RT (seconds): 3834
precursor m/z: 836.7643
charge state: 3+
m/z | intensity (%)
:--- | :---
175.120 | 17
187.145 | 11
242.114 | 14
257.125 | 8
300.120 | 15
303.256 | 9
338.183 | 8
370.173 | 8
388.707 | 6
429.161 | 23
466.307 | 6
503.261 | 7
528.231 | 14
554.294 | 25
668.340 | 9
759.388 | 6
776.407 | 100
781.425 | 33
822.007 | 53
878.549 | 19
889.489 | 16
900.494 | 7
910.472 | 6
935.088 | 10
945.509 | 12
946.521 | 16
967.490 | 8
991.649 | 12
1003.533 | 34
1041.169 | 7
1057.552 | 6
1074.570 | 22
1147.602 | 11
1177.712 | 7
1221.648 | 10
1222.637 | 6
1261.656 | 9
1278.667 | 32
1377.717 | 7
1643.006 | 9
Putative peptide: VAQQKNLEGYVGFANLPNQVYR, 90%
Modified residues: none | Molecular formula: C113H174N32O33 | Mass error: -8.4 ppm | Intensity explained: 43% | Cleavages seen: 9 of 21 | Source protein: Septin-7 (SEPTIN7, Q16181) | Neutral mass: 2507.271 Da | Termini: one end was not made by the enzyme | Residues whose order the peaks leave open: V1-Y10, P17-V20
Annotated peaks:
| m/z | ion |
|---|---|
| 175.120 | y1 |
| 257.125 | QQ internal |
| 338.183 | y2 |
| 388.707 | y6²⁺ |
| 759.388 | y6-NH3 |
| 776.407 | y6 |
| 889.489 | y7 |
| 1003.533 | y8 |
| 1057.552 | y9-NH3 |
| 1074.570 | y9 |
| 1221.648 | y10 |
| 1278.667 | y11 |
| 1377.717 | y12 |

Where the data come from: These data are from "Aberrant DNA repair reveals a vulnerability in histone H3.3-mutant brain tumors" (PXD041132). Sample from Homo sapiens. Sample conditions: strain: U2OS; material: cells (histone gel bands from total extract). Proteins were proteolysed with trypsin. Note that the data were acquired on Q Exactive HF with HCD fragmentation.